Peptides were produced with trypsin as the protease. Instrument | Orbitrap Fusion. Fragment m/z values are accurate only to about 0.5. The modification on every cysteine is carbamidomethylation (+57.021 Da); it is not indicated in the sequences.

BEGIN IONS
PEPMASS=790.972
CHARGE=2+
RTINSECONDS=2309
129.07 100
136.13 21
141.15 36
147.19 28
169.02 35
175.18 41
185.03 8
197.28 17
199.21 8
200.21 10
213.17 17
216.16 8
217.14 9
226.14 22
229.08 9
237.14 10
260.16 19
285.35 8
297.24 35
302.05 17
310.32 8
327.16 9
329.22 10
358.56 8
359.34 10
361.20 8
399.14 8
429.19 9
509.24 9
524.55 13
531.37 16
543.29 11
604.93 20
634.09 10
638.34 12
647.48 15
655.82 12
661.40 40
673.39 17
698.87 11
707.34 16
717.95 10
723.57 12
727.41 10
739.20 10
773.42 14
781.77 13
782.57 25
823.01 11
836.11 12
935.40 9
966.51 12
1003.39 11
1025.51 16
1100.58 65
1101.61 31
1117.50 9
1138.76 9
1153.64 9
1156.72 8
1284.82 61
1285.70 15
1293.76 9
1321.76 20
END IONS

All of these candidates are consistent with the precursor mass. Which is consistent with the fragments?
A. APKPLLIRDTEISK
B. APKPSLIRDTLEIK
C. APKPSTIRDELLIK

C
Looking at matched b and y ions, we get 6 for A, 10 for B and 12 for C.

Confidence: very strong, 99%
Fragment ions: {"147.19": "y1", "260.16": "y2", "1100.58": "y9", "1284.82": "y11", "169.02": "b2", "297.24": "b3", "966.51": "b9", "1321.76": "b12", "661.40": "b12²⁺", "129.07": "y1-H2O", "141.15": "a2", "1101.61": "y9 iso1", "1285.70": "y11 iso1"}